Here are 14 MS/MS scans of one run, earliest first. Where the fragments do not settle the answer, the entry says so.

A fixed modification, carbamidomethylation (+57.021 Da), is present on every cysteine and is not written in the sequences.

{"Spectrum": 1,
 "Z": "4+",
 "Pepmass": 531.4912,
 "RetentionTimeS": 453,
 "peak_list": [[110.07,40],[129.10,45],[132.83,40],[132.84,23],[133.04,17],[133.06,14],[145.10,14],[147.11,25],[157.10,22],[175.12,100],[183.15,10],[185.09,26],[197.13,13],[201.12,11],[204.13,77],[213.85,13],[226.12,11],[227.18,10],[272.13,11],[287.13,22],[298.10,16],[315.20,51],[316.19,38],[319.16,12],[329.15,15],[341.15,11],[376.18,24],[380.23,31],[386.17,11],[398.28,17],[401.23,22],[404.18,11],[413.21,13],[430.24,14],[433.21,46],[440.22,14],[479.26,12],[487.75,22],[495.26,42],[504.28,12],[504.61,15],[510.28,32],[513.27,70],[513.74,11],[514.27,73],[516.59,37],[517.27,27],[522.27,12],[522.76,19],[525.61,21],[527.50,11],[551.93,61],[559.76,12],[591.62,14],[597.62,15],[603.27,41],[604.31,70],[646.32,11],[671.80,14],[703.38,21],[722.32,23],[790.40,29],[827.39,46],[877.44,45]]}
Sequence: ATCHPLTHSCQCRPGAGGR
How sure: 90%
Calculated monoisotopic mass: 2121.9367 Da | From protein: Laminin alpha 4 (lama4, Q2TJF5) | Organism: Danio rerio | Order taken from the database: A1-C3, P5-L6, C10-R13, P14-G18
Peak assignments: immonium H = 110.07, immonium C(cam) = 133.04, a_2 = 145.10, y_1 = 175.12, int(PGA) = 226.12, y_6 = 514.27, y_15+++ = 551.93, y_10++ = 559.76, y_16+++ = 597.62, y_11++ = 603.27, y_12++ = 671.80, y_13++ = 722.32, y_15++ = 827.39

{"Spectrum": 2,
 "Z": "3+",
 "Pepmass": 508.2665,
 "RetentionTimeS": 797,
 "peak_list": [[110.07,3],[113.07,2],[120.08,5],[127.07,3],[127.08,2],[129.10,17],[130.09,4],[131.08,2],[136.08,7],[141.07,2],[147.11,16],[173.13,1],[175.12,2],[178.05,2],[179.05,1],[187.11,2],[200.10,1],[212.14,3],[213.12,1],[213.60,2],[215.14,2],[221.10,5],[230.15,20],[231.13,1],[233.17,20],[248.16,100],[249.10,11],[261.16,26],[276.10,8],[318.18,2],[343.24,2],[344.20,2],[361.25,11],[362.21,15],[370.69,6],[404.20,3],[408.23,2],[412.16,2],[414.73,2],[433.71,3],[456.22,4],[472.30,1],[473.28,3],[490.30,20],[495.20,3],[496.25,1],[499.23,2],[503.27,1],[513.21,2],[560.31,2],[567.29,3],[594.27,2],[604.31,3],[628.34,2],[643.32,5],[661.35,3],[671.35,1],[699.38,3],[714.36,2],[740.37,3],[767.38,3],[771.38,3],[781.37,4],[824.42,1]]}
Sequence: KQLNSGAYTDAVQK
How sure: 90%
Calculated monoisotopic mass: 1521.7787 Da | From protein: Palmitoyl-protein thioesterase 1 (ppt1, F1R8J6) | Organism: Danio rerio | Order taken from the database: K1-G6, D10-Q13
Peak assignments: y_1-H2O = 129.10, y_1-NH3 = 130.09, immonium Y = 136.08, y_1 = 147.11, y_7-NH3++ = 404.20, y_5 = 560.31, b_6 = 628.34, y_6 = 661.35, b_7 = 699.38, y_7 = 824.42

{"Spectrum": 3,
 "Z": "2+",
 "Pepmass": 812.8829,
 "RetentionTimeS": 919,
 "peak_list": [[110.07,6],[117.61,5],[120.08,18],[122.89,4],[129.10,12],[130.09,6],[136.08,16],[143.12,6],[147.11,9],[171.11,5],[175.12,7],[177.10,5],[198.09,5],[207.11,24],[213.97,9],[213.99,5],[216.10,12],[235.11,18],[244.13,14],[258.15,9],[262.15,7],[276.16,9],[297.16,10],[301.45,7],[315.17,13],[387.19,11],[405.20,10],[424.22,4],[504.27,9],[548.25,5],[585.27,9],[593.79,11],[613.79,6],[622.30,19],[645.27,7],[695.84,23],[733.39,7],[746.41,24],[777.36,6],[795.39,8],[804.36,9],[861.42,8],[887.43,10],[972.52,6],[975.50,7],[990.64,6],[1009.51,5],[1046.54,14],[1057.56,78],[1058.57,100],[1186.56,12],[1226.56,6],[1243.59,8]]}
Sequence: AYFGPNNNDKVEEK
How sure: 99%
Calculated monoisotopic mass: 1623.7529 Da | From protein: Endonuclease domain-containing 1 protein precursor (fd46g04, A0AB13AB15) | Organism: Danio rerio | Order taken from the database: P5-N7, N8-K10
Peak assignments: immonium F = 120.08, y_1-H2O = 129.10, y_1-NH3 = 130.09, immonium Y = 136.08, y_1 = 147.11, a_2 = 207.11, b_2 = 235.11, y_2-H2O = 258.15, y_2 = 276.16, y_3-H2O = 387.19, y_3 = 405.20, y_4 = 504.27, y_10-NH3++ = 585.27, y_10++ = 593.79, y_11-NH3++ = 613.79, y_11++ = 622.30, y_12++ = 695.84, y_13++ = 777.36, p-NH3++ = 804.36, y_7 = 861.42, y_10 = 1186.56, y_11-NH3 = 1226.56, y_11 = 1243.59

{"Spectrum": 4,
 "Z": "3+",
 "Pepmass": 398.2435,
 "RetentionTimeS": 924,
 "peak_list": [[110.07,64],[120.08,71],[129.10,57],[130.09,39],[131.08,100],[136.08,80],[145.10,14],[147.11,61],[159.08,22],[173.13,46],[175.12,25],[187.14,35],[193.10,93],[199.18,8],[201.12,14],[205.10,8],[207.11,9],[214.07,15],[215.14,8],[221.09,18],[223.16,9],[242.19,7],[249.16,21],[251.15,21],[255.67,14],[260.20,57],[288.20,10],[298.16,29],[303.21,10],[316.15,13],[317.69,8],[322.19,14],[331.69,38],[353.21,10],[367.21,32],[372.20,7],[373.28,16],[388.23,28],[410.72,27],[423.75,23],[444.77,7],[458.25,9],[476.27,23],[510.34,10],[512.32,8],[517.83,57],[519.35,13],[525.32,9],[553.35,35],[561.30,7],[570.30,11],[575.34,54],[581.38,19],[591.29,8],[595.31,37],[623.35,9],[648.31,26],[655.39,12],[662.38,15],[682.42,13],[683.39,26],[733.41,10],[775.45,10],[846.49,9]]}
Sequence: SAGRPTIHLLK
How sure: 99%
Calculated monoisotopic mass: 1191.7088 Da | From protein: TatD DNase domain containing 3-like isoform X1 (LOC571912, A0A8M2B4Y9) | Organism: Danio rerio | Order taken from the database: G3-R4, P5-T6
Peak assignments: immonium H = 110.07, y_1-H2O = 129.10, y_1-NH3 = 130.09, a_2 = 131.08, y_1 = 147.11, b_2 = 159.08, y_3++ = 187.14, y_2-H2O = 242.19, y_4++ = 255.67, y_2 = 260.20, b_4 = 372.20, y_3 = 373.28, b_8++ = 410.72, b_9-H2O++ = 458.25, y_4 = 510.34, y_9++ = 517.83, y_10++ = 553.35, b_6 = 570.30, a_7 = 655.39, b_7 = 683.39

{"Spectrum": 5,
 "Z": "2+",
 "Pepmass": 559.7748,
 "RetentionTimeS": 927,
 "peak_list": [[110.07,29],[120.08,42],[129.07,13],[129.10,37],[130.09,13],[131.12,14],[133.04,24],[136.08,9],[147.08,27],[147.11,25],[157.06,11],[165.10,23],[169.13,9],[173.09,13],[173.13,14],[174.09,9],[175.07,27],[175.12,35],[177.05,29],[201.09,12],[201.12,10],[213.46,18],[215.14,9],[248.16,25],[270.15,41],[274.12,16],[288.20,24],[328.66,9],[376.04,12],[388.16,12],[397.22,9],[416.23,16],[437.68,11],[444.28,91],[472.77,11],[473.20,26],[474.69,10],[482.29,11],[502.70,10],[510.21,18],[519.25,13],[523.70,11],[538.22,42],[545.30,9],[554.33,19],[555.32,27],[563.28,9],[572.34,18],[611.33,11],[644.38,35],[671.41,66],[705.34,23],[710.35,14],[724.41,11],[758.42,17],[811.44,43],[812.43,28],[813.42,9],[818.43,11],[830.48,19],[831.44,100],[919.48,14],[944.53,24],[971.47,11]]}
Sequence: FCSIEHGIR
How sure: 99%
Calculated monoisotopic mass: 1117.5339 Da | From protein: Thioredoxin domain-containing protein 5 (txndc5, F1R184) | Organism: Danio rerio | Order taken from the database: H6-G7
Peak assignments: immonium H = 110.07, immonium F = 120.08, immonium C(cam) = 133.04, y_1 = 175.12, y_2 = 288.20, y_7-H2O++ = 397.22, y_4 = 482.29, y_5 = 611.33, y_6 = 724.41, y_7 = 811.44, y_8 = 971.47

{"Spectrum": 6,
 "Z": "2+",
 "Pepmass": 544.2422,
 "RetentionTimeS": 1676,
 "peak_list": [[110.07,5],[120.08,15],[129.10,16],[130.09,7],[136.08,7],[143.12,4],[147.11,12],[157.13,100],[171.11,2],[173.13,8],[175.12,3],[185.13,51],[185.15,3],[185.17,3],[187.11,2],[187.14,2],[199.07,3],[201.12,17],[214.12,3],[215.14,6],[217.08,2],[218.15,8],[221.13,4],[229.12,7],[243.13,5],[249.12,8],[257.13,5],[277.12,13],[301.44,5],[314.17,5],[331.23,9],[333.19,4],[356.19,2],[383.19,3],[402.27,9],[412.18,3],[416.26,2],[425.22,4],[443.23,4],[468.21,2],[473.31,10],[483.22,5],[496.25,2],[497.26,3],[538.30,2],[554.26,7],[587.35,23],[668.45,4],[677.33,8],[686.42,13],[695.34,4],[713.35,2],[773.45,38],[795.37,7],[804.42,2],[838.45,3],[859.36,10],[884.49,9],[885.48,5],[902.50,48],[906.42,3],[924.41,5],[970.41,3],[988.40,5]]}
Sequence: VETDM[Oxidation]YWK
How sure: 90%
Calculated monoisotopic mass: 1086.4692 Da | From protein: Saxitoxin and tetrodotoxin-binding protein 2 (LOC795897, A0A8M1QLM0) | Organism: Danio rerio | Order taken from the database: T3-M5
Peak assignments: y_1-H2O = 129.10, y_1-NH3 = 130.09, immonium Y = 136.08, y_1 = 147.11, a_2 = 201.12, b_2 = 229.12, y_2 = 333.19, y_3 = 496.25, y_6-CH4SO = 795.37, y_6 = 859.36, y_7-CH4SO = 924.41, y_7-H2O = 970.41, y_7 = 988.40

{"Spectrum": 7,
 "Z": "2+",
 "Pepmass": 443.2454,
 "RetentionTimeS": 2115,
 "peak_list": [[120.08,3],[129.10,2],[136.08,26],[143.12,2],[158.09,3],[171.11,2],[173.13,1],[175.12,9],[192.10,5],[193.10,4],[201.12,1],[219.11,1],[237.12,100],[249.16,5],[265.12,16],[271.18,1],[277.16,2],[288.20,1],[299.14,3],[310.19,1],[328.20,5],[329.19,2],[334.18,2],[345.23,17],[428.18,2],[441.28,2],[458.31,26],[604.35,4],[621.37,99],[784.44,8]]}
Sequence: TYYIGIR
How sure: 99%
Calculated monoisotopic mass: 884.4756 Da | From protein: ferroxidase (hephl1a, X1WD76) | Organism: Danio rerio | Order taken from the database: none
Peak assignments: immonium Y = 136.08, int(IG-CO) = 143.12, y_1-NH3 = 158.09, int(IG) = 171.11, y_1 = 175.12, a_2 = 237.12, int(YI-CO) = 249.16, b_2 = 265.12, y_2-NH3 = 271.18, int(YI) = 277.16, y_2 = 288.20, y_3-NH3 = 328.20, int(YIG) = 334.18, y_3 = 345.23, b_3 = 428.18, y_4-NH3 = 441.28, y_4 = 458.31, y_5-NH3 = 604.35, y_5 = 621.37, y_6 = 784.44

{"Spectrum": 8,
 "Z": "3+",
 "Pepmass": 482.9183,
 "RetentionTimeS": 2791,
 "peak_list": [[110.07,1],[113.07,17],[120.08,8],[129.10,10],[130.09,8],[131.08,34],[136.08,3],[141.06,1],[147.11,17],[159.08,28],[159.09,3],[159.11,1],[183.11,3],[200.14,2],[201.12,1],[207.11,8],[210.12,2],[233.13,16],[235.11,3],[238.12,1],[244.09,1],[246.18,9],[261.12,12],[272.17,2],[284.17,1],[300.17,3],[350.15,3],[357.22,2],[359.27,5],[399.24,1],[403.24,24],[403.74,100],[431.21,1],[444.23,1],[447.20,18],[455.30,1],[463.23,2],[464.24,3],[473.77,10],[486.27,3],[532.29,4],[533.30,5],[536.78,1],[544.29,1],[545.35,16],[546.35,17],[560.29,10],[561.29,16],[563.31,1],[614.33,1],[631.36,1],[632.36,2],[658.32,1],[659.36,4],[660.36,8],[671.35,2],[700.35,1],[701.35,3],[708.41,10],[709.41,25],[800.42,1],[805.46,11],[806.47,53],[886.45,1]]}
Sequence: QVFSVDQVIM[Oxidation]HK
How sure: 90%
Calculated monoisotopic mass: 1445.7337 Da | From protein: Enteropeptidase (tmprss15, A0AB32TAA8) | Organism: Danio rerio | Order taken from the database: Q1-F3, S4-V5, D6-V8
Peak assignments: immonium H = 110.07, immonium F = 120.08, y_1-H2O = 129.10, y_1-NH3 = 130.09, y_1 = 147.11, a_2 = 200.14, b_2-H2O = 210.12, y_2 = 284.17, y_3 = 431.21, b_4-H2O = 444.23, y_9++ = 536.78, y_4 = 544.29, b_6-H2O = 658.32, y_7 = 886.45

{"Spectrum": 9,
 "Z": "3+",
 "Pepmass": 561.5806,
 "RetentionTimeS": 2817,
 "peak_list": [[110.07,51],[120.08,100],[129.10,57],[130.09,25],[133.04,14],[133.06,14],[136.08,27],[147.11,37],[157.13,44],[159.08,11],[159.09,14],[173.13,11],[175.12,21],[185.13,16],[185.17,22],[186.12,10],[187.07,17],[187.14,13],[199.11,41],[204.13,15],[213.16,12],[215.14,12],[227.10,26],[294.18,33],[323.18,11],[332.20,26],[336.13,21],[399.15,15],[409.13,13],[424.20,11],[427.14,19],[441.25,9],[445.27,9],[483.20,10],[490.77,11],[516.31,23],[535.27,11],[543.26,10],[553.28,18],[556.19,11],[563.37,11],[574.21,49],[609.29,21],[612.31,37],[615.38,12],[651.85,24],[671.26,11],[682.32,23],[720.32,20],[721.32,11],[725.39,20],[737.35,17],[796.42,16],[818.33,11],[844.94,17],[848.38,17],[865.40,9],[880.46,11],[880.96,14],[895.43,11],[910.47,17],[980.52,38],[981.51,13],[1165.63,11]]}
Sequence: EHCFPFQQGEEFK
How sure: 99%
Calculated monoisotopic mass: 1681.7195 Da | From protein: Galectin (lgals2b, A0AB32TSX7) | Organism: Danio rerio | Order taken from the database: E1-C3, G9-E11
Peak assignments: immonium H = 110.07, immonium F = 120.08, y_1-H2O = 129.10, y_1-NH3 = 130.09, immonium C(cam) = 133.04, y_1 = 147.11, y_2 = 294.18, b_5++ = 336.13, a_3 = 399.15, b_3-H2O = 409.13, y_7-H2O++ = 424.20, b_3 = 427.14, b_4-H2O = 556.19, b_4 = 574.21, y_5 = 609.29, b_5 = 671.26, y_6-NH3 = 720.32, y_6 = 737.35, b_6 = 818.33, y_7-NH3 = 848.38, y_7 = 865.40

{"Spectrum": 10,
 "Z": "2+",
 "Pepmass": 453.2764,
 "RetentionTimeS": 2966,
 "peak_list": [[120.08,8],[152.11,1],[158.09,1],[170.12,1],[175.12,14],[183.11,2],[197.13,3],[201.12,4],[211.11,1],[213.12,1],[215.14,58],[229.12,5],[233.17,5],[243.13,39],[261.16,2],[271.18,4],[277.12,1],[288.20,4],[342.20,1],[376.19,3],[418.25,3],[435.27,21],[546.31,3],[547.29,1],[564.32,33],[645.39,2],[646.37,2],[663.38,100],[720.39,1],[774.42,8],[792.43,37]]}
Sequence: FLQSILGK
How sure: 60%
Peak assignments: immonium F = 120.08, a_2 = 233.17, b_2 = 261.16, y_6 = 645.39

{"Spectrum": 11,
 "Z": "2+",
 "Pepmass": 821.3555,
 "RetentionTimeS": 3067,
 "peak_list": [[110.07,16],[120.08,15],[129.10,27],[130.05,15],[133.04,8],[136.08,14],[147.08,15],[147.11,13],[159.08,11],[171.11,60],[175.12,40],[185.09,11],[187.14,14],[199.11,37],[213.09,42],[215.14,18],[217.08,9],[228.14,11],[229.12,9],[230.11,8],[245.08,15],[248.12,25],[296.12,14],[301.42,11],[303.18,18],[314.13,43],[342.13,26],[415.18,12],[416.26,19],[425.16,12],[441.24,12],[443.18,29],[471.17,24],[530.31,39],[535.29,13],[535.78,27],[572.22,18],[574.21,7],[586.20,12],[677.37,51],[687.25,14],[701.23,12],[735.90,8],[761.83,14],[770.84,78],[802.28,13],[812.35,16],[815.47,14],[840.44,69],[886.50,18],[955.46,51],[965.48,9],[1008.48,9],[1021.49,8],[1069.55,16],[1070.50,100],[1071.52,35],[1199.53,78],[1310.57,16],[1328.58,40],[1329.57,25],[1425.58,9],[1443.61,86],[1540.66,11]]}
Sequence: TPDEEDDYFNLQR
How sure: 99%
Calculated monoisotopic mass: 1640.6954 Da | From protein: Serine/threonine-protein phosphatase CPPED1 (cpped1, Q5U3W0) | Organism: Danio rerio | Order taken from the database: none
Peak assignments: immonium F = 120.08, immonium Y = 136.08, a_2 = 171.11, y_1 = 175.12, int(PD-CO) = 185.09, b_2 = 199.11, int(PD) = 213.09, int(DE-CO) = 217.08, int(NL) = 228.14, int(DE) = 245.08, b_3-H2O = 296.12, y_2 = 303.18, b_3 = 314.13, int(PDE) = 342.13, a_4 = 415.18, y_3 = 416.26, b_4-H2O = 425.16, b_4 = 443.18, int(PDEE) = 471.17, y_4 = 530.31, b_5 = 572.22, int(PDEED) = 586.20, y_5 = 677.37, b_6 = 687.25, int(PDEEDD) = 701.23, y_12-H2O++ = 761.83, y_12++ = 770.84, b_7 = 802.28, p-H2O++ = 812.35, y_6 = 840.44, y_7 = 955.46, y_8 = 1070.50, y_9 = 1199.53, y_10-H2O = 1310.57, y_10 = 1328.58, y_11-H2O = 1425.58, y_11 = 1443.61, y_12 = 1540.66

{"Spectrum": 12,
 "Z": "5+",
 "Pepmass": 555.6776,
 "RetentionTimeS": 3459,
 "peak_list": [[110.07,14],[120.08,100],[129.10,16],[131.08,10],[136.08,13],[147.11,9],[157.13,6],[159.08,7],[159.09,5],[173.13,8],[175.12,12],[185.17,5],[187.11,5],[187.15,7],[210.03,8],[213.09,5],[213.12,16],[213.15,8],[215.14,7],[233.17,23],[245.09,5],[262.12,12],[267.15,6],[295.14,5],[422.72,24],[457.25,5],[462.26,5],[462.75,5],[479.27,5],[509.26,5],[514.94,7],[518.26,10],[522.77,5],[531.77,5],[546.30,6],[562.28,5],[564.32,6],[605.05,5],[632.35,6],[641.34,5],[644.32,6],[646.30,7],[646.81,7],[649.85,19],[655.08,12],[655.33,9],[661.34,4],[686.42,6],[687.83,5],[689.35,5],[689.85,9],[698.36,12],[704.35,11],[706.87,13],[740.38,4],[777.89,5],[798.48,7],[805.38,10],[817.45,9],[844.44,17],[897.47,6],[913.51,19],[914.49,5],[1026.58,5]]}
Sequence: GTTVVRPM[Oxidation]LHEFVNDEKTWDIDR
How sure: 90%
Calculated monoisotopic mass: 2773.3494 Da | From protein: Sucrase-isomaltase, intestinal (si, A0AC58HWA7) | Organism: Danio rerio | Order taken from the database: G1-T2, T3-V13, N14-D15, E16-K17, D20-D22
Peak assignments: immonium H = 110.07, immonium F = 120.08, a_2 = 131.08, b_2 = 159.08, immonium W = 159.09, y_1 = 175.12, y_4 = 518.26, y_8++ = 531.77, b_10-NH3++ = 546.30, y_10++ = 646.30, y_5 = 704.35, y_6 = 805.38

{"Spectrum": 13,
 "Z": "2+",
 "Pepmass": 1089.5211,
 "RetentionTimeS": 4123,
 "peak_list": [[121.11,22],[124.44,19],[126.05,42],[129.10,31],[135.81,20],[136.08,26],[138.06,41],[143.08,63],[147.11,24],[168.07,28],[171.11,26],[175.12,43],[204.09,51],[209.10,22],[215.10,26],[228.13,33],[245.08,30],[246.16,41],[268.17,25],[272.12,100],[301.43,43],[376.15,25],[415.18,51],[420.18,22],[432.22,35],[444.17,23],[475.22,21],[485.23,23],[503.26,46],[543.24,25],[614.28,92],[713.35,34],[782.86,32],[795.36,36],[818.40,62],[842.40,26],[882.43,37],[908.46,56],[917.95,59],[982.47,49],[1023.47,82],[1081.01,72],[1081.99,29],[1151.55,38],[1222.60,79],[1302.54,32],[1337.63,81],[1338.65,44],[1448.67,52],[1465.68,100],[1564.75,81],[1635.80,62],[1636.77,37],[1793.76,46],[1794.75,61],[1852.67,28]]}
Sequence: VDEAQAVQDAKDIYEAGEAR
How sure: 99%
Calculated monoisotopic mass: 2177.0237 Da | From protein: Annexin A4 isoform X1 (anxa4, A0AC58GJ28) | Organism: Danio rerio | Order taken from the database: V1-D2, Y14-E15, G17-E18
Peak assignments: immonium Y = 136.08, int(AV) = 171.11, y_1 = 175.12, b_2 = 215.10, int(VQ) = 228.13, int(DE) = 245.08, y_2 = 246.16, b_4 = 415.18, y_4 = 432.22, y_5 = 503.26, b_5 = 543.24, b_6 = 614.28, b_7 = 713.35, y_7 = 795.36, y_15++ = 818.40, y_16++ = 882.43, y_8 = 908.46, y_17++ = 917.95, y_18++ = 982.47, y_9 = 1023.47, p-NH3++ = 1081.01, y_10 = 1151.55, y_11 = 1222.60, y_12 = 1337.63, y_13-NH3 = 1448.67, y_13 = 1465.68, y_14 = 1564.75, y_15 = 1635.80

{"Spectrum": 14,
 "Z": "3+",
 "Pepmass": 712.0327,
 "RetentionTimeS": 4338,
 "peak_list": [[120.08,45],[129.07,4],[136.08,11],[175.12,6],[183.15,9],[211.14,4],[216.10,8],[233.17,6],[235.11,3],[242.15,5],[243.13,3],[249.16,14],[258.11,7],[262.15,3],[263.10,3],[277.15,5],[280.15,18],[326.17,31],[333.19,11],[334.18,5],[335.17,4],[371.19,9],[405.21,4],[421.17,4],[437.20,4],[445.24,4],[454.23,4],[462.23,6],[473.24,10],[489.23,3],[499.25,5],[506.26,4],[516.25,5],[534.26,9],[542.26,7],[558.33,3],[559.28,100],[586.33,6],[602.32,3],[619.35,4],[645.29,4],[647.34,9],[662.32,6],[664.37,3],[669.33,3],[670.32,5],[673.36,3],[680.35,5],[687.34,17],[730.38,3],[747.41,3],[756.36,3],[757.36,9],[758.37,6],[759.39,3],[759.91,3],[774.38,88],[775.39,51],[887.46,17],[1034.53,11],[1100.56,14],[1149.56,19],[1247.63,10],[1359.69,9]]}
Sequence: LYGAELQPLDFISQPEASR
How sure: 99%
Calculated monoisotopic mass: 2133.0742 Da | From protein: Serpin B6 (serpinb1l3, Q7T309) | Organism: Danio rerio | Order taken from the database: L1-Y2, P8-L9
Peak assignments: immonium F = 120.08, int(GA) = 129.07, immonium Y = 136.08, y_1 = 175.12, int(PL-CO) = 183.15, int(PL) = 211.14, int(SQ) = 216.10, int(DF-CO) = 235.11, int(LQ) = 242.15, int(EL) = 243.13, a_2 = 249.16, int(GAE) = 258.11, y_2 = 262.15, int(DF) = 263.10, b_2 = 277.15, y_5++ = 280.15, int(PLD) = 326.17, y_3 = 333.19, b_3 = 334.18, y_6-H2O++ = 335.17, int(ELQ) = 371.19, b_4 = 405.21, int(YGAE) = 421.17, int(QPLD) = 454.23, y_4 = 462.23, int(PLDF) = 473.24, a_5 = 506.26, b_5-H2O = 516.25, b_5 = 534.26, y_5-NH3 = 542.26, y_5 = 559.28, int(PLDFI) = 586.33, a_6 = 619.35, b_6 = 647.34, y_6-H2O = 669.33, y_6-NH3 = 670.32, y_12++ = 680.35, y_6 = 687.34, y_7-H2O = 756.36, b_7-NH3 = 758.37, y_7 = 774.38, y_8 = 887.46, y_9 = 1034.53, b_10 = 1100.56, y_10 = 1149.56, b_11 = 1247.63, y_12 = 1359.69

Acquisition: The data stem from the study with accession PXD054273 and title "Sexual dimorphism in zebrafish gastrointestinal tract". Organism of origin: Danio rerio. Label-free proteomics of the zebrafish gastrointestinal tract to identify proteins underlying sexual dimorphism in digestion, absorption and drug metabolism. Conditions of this sample: material: gastrointestinal tract. The peptides come from proteins digested with trypsin. MS instrument: Q Exactive HF | fragmentation: HCD.